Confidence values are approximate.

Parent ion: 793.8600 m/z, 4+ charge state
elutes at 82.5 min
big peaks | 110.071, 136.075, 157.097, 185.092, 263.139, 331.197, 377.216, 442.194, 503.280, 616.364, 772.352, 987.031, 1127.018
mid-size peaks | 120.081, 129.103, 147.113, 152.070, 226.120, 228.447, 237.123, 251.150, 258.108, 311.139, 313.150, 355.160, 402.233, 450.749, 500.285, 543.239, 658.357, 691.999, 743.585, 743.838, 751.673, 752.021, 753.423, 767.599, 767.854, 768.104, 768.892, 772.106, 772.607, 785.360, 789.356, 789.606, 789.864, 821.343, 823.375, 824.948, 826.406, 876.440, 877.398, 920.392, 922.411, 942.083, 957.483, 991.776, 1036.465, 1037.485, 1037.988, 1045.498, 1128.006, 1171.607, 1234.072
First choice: no reliable match
Observed mass: 3171.411 Da

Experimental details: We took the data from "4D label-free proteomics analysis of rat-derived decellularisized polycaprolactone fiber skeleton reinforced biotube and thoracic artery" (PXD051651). Derived from Rattus norvegicus. Conditions of this sample: material: decellularized polycaprolactone fiber reinforced biotube. Peptides were generated by digestion with trypsin. For these measurements the instrument was Orbitrap Fusion and fragmentation was done by HCD.